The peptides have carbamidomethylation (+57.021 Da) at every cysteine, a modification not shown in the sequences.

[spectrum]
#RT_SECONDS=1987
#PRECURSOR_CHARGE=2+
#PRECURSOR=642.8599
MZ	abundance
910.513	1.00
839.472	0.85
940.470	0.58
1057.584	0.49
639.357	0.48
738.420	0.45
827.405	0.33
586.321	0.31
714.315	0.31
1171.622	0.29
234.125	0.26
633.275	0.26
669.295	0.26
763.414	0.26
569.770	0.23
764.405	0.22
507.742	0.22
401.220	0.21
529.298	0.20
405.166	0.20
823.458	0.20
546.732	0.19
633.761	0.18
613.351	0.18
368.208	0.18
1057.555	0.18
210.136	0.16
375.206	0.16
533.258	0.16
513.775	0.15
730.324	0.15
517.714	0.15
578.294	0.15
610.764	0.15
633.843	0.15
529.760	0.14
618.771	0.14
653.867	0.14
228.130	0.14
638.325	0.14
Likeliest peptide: INFATVNQHLK (confidence 99%)
Modifications: none | Chemical formula: C58H93N17O16 | Precursor mass error: +5.2 ppm | Intensity explained: 43% | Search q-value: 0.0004 | Precursor neutral mass: 1283.705 Da | Residues whose order the peaks leave open: N7-K11
Fragment ions: y5 (639.357), y6 (738.420), y7 (839.472), y8 (910.513), y9 (1057.584), y9 2+ (529.298), y10 (1171.622), y10 2+ (586.321), b2 (228.130), b3 (375.206), precursor-H2O 2+ (633.843)

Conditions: The sample material stems from Adineta vaga. The sample: material: whole animal soluble protein extract. Proteolysis: trypsin. The mass spectrometer was timsTOF Pro.